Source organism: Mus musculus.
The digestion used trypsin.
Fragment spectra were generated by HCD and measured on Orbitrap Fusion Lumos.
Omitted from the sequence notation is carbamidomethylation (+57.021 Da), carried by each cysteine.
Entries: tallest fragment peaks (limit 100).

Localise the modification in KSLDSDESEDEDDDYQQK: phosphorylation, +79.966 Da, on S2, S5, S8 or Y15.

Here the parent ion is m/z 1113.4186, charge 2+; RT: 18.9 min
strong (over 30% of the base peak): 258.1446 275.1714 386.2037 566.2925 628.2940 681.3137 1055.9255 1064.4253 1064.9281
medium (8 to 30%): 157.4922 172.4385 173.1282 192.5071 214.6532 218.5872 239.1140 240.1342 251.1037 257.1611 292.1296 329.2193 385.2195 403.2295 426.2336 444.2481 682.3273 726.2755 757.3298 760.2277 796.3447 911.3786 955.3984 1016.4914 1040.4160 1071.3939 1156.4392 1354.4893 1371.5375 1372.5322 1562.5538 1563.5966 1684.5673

Ion(s) b3 at 329.2193 and b4 at 444.2481: match for S5, no match for S2. The site that agrees with b6 at 726.2755 and y11 at 1371.5375 is S5 and not S8. Ion evidence (y4 at 566.2925, y5 at 681.3137 and y8 at 1040.4160) fits S5, not Y15. The peptide is KSLDS[+79.9663]DESEDEDDDYQQK, with the modification on S5.

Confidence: 0.90
Close rivals: KS[+79.9663]LDSDESEDEDDDYQQK (prob. 0.10)
Ions assigned (first sequence): 275.1714 = y2 | 403.2295 = y3 | 566.2925 = y4 | 681.3137 = y5 | 796.3447 = y6 | 911.3786 = y7 | 1040.4160 = y8 | 1371.5375 = y11 | 329.2193 = b3 | 444.2481 = b4 | 726.2755 = b6 | 1071.3939 = b9 | 257.1611 = y2-H2O | 258.1446 = y2-NH3 | 385.2195 = y3-H2O | 386.2037 = y3-NH3 | 1354.4893 = y11-NH3 | 426.2336 = b4-H2O | 628.2940 = b6-H3PO4 | 757.3298 = b7-H3PO4 | 1562.5538 = b14-H3PO4 | 1064.4253 = precursor-H3PO4++ | 292.1296 = YQ internal | 1064.9281 = precursor-H3PO4++ iso1 | 1372.5322 = y11 iso1